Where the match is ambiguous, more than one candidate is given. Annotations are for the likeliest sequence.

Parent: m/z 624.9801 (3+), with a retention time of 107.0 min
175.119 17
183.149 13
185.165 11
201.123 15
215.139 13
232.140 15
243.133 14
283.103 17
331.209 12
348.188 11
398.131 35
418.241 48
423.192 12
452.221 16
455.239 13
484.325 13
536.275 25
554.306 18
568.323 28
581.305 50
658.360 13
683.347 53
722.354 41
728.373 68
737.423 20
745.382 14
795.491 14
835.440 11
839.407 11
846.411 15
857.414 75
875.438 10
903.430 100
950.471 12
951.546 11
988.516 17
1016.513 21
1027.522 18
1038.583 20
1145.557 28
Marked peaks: 175.119 (y1), 232.140 (y2), 331.209 (y3), 418.241 (y4), 581.305 (y5), 728.373 (y6), 857.414 (y7), 1027.522 (y9), 455.239 (b4), 554.306 (b5), 683.347 (b6), 846.411 (b7), 903.430 (b8), 452.221 (b8^2), 1016.513 (b9), 1145.557 (b10), 839.407 (y7-H2O), 875.438 (a8), 988.516 (a9), 215.139 (int(IE-CO)), 243.133 (int(IE))
ID: RPSNVEYGIEFYSVGR
Reliability: 99%
Alternatives: none
PTMs: none
Calculated mass: 1871.9166 Da
Source protein: GTPase Der (der, O67749)
Protein positions: 234-249
Species: Aquifex aeolicus
Measured neutral mass: 1871.918 Da
Residues whose order the peaks leave open: R1-N4
Probable second peptide in the scan: EGNDLWLEM[Oxidation]K, charge 2, m/z 625.79; its peaks: 423.192 (y3), 536.275 (y4), 722.354 (y5), 835.440 (y6), 950.471 (y7)

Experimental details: Material from Aquifex aeolicus was analysed. Sample conditions: strain: VF5; material: cells; medium: SME mineral medium with thiosulfate under H2/CO2; time: late exponential phase; extract: total protein extract (5% SDS), S-Trap digestion. Enzyme: trypsin. The mass spectrometer used was Q Exactive, with HCD as the fragmentation method.